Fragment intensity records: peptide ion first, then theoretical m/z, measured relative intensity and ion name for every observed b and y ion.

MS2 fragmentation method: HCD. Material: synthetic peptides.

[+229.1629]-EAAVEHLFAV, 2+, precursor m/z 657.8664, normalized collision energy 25
189.123	1	y2
336.192	2	y3
433.732	87	b6(2+)
449.276	2	y4
490.274	100	b7(2+)
501.287	1	b3
563.808	82	b8(2+)
586.335	3	y5
599.327	83	b9(2+)
729.398	17	b5
866.457	8	b6
979.541	3	b7

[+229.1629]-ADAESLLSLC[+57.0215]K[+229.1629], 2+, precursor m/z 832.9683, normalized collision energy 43
301.207	27	b1
376.276	59	y1
416.234	100	b2
487.271	27	b3
536.306	40	y2
616.314	49	b4
649.390	18	y3
703.346	64	b5
736.422	30	y4
816.430	40	b6
849.507	15	y5
929.514	22	b7
962.591	5	y6
1016.546	11	b8
1049.623	7	y7
1129.630	3	b9
1178.665	2	y8
1249.702	4	y9
1364.729	2	y10

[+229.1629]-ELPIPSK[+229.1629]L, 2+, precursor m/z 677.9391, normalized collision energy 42
337.226	1	y4(2+)
359.213	100	b1
472.297	41	b2
489.360	8	y2
569.350	18	b3
576.392	6	y3
673.445	57	y4
682.434	13	b4
786.529	2	y5
883.581	7	y6

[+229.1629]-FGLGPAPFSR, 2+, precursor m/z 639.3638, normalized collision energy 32
175.119	43	y1
262.151	6	y2
377.239	38	b1
434.260	28	b2
506.272	16	y4
547.344	44	b3
604.366	47	b4
674.362	21	y6
701.418	7	b5
731.383	47	y7
772.456	100	b6
844.468	15	y8
901.489	60	y9
1016.577	15	b8
1103.609	17	b9

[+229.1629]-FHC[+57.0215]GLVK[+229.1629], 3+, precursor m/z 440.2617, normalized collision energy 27
238.176	4	y2(2+)
257.652	11	b2(2+)
337.668	30	b3(2+)
366.178	89	b4(2+)
376.276	86	y1
377.239	8	b1
403.244	10	y5(2+)
422.720	48	b5(2+)
471.773	1	y6(2+)
472.255	7	b6(2+)
475.344	100	y2
514.298	45	b2
588.428	19	y3
645.450	33	y4
674.328	1	b3
731.350	9	b4
805.480	4	y5
844.434	3	b5

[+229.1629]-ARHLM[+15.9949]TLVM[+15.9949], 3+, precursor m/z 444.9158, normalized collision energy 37
166.053	100	y1
229.158	2	b2(2+)
265.122	11	y2
297.687	10	b3(2+)
301.207	3	b1
354.229	21	b4(2+)
427.747	44	b5(2+)
457.308	8	b2
478.271	85	b6(2+)
534.813	34	b7(2+)
584.347	6	b8(2+)
707.451	5	b4
955.534	4	b6

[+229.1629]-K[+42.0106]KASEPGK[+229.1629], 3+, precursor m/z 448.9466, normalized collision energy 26
217.152	2	y2(2+)
264.689	11	b2(2+)
265.679	95	y3(2+)
300.208	24	b3(2+)
343.724	10	b4(2+)
376.276	9	y1
408.245	24	b5(2+)
433.297	18	y2
456.771	2	b6(2+)
528.371	14	b2
530.350	100	y3
599.408	9	b3
659.393	5	y4
686.440	4	b4
746.425	3	y5
815.482	29	b5
817.462	3	y6